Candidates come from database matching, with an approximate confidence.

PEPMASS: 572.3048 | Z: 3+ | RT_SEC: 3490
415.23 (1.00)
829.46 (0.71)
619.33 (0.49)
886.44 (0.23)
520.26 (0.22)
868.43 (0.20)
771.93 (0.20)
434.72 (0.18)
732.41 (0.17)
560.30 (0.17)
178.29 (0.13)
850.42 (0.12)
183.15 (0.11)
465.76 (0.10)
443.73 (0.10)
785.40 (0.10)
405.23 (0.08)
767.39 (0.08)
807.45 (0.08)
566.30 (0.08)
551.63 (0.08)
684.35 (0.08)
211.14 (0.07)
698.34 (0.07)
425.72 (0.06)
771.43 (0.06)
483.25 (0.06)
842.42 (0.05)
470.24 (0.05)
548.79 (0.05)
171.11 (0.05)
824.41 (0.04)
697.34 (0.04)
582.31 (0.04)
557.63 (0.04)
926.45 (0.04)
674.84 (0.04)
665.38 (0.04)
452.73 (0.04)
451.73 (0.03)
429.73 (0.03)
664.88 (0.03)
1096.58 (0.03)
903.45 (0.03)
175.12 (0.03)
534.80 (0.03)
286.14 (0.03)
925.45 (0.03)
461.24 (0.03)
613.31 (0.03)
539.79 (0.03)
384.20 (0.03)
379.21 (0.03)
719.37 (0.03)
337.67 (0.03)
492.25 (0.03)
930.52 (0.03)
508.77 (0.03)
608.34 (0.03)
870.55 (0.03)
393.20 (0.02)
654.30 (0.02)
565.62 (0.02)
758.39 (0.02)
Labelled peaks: 175.12 (y1+); 183.15 (int(PI-CO)); 211.14 (int(PI)); 379.21 (b3+); 384.20 (b7-H2O++); 393.20 (b7++); 405.23 (y3+); 415.23 (y7++); 434.72 (b8-H2O++); 443.73 (b8++); 465.76 (y8++); 483.25 (b9-H2O++); 492.25 (b9++); 520.26 (y4+); 539.79 (b10-H2O++); 548.79 (b10++); 566.30 (parent-H2O+++); 613.31 (b5+); 619.33 (y5+); 684.35 (b6+); 732.41 (y6+); 767.39 (b7-H2O+); 785.40 (b7+); 829.46 (y7+); 868.43 (b8-H2O+); 886.44 (b8+); 930.52 (y8+); 1096.58 (b10+)
Possible sequences:
* LQHYAATTPIVDMVR	very strong, 99%
Modifications: none | Monoisotopic mass: 1713.8872 Da | Precursor mass error: +3.1 ppm | Intensity explained: 70% | Bonds covered: 10 of 14 | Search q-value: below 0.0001 | Protein: Sulfite reductase [NADPH] flavoprotein alpha-component (cysJ, Q8X7U1) | Location: 351-365 | Species: Escherichia coli | Observed mass: 1713.893 Da | Order not shown by the fragments: L1-H3, Y4-A5, M13-V14

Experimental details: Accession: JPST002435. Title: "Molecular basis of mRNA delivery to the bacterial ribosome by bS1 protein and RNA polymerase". The sample originates from Escherichia coli. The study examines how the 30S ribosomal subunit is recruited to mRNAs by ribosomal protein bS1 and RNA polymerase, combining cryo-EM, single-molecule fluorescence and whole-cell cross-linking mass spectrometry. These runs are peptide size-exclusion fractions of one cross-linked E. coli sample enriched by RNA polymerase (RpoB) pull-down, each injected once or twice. Conditions of this sample: fraction: peptide SEC fraction 10. The digest was prepared with trypsin. Spectra were recorded on Orbitrap Fusion Lumos using HCD fragmentation.